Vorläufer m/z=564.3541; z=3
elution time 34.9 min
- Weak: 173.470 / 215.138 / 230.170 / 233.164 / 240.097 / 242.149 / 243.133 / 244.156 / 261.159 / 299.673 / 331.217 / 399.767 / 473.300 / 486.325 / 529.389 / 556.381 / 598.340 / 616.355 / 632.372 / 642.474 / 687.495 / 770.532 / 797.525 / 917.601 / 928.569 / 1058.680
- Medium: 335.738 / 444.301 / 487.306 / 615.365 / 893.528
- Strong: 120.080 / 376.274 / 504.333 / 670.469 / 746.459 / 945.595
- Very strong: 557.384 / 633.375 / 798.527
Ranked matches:
  [TMT6plex]-TILLQFLEQK[TMT6plex] (confidence 99%)
Formula: C74[13C]8H137N15[15N]2O20; Calculated monoisotopic mass: 1690.0435 Da; Mass error: -1.8 ppm; Bonds covered: 9 of 9; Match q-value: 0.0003; Source protein: GRIP domain-containing protein (CTHT_0011310, G0S0U9); Protein positions: 1081-1090; Precursor neutral mass: 1690.040 Da; Order not shown by the fragments: none
Assigned peaks:
mz,ion
120.080,F immonium
215.138,LE-CO internal
230.170,cleaved tag
233.164,FL-CO internal
242.149,LQ internal
243.133,LE internal
244.156,y2-NH3++
261.159,FL internal
331.217,b1
376.274,y1
444.301,b2
486.325,y2-H2O
487.306,y2-NH3
504.333,y2
529.389,a3
557.384,b3
615.365,y3-H2O
633.375,y3
642.474,a4
670.469,b4
746.459,y4
770.532,a5
798.527,b5
893.528,y5
917.601,a6
928.569,b6-NH3
945.595,b6
1058.680,b7

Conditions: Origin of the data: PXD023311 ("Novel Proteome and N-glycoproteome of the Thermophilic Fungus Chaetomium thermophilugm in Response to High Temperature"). Sampled organism(s): Thermochaetoides thermophila. Sample details: strain: CGMCC 3.17990; material: mycelium; medium: CCM medium; time: 3 days growth; temperature: 30, 50 and 55 °C mixed in one TMT set; fraction: 12. Enzymatic digestion was performed using trypsin. Run on Q Exactive Plus, fragmented with HCD.